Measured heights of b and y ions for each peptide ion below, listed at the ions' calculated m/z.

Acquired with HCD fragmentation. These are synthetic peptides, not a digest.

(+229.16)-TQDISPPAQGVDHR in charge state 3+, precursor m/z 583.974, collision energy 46
574.303: 100% "b3+";
312.178: 65% "y2+";
175.119: 23% "y1+";
459.276: 13% "b2+";
687.387: 13% "b4+";
331.218: 10% "b1+";
879.443: 10% "y8+";
774.419: 9% "b5+";
782.390: 7% "y7+";
583.295: 6% "y5+";
711.353: 4% "y6+";
427.205: 2% "y3+";
976.496: 2% "y9+";
440.225: 1% "y8++"

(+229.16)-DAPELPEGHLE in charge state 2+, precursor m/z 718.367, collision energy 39
642.330: 100% "b4+";
755.414: 75% "b5+";
416.234: 72% "b2+";
345.197: 63% "b1+";
1038.531: 25% "b8+";
398.203: 15% "y3+";
981.509: 15% "b7+";
261.145: 9% "y2+";
513.287: 9% "b3+";
455.225: 7% "y4+";
681.320: 7% "y6+";
148.060: 5% "y1+";
588.298: 5% "b9++";
852.466: 3% "b6+";
1020.500: 2% "y9+";
584.267: 1% "y5+"

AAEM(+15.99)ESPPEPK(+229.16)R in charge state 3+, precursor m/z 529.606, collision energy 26
476.793: 100% "y6++";
584.830: 72% "y8++";
658.348: 67% "y9++";
520.309: 64% "y7++";
722.869: 45% "y10++";
143.081: 29% "b2+";
272.124: 17% "b3+";
315.218: 14% "y3++";
428.266: 10% "y5++";
419.159: 7% "b4+";
635.234: 6% "b6+";
758.387: 6% "y11++";
175.119: 4% "y1+";
548.202: 4% "b5+"